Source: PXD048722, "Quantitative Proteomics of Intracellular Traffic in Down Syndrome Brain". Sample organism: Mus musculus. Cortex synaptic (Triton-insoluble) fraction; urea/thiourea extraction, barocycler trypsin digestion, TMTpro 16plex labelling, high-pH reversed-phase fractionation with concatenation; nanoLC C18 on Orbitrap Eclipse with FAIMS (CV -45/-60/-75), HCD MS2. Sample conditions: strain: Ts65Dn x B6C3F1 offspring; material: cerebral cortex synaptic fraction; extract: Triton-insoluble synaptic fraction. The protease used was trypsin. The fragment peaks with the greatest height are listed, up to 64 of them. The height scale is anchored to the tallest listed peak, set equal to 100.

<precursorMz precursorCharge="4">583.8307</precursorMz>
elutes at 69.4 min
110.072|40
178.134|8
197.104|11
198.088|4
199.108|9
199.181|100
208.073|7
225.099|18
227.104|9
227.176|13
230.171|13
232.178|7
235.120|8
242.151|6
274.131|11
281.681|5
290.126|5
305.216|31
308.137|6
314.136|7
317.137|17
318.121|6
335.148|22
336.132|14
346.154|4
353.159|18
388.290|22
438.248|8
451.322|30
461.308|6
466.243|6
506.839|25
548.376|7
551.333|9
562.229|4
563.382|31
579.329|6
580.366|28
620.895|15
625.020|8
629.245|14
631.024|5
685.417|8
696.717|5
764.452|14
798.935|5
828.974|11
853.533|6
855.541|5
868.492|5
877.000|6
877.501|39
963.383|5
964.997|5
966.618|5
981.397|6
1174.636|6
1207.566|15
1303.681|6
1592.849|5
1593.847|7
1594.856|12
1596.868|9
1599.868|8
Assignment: LIQSHPESAEDLK(tmtpro)EK(tmtpro), 99%
Mods: a TMTpro tag on K13 and a TMTpro tag on K15
Formula: C90[13C]14H172N22[15N]4O33
Mass error: +0.2 ppm
Intensity explained: 68%
Precursor neutral mass: 2331.294 Da
Interpreted peaks:
H immonium	110.072
int(SH-CO)	197.104
int(PE-CO)	199.108
a2+	199.181
int(SH)	225.099
int(PE)	227.104
b2+	227.176
int(HP)	235.120
int(IQ)	242.151
y2-H2O++	281.681
cleaved tag	305.216
int(PES)	314.136
int(QSH-H2O)	335.148
int(QSH)	353.159
y1+	451.322
int(IQSH)	466.243
y3++	506.839
a5+	551.333
y4++	563.382
b5+	579.329
y2+	580.366
y5++	620.895
int(PESAED)	629.245
y11+++	631.024
y6++	685.417
y8++	764.452
y9++	828.974
y10-H2O++	868.492
y10++	877.501
b11+	1207.566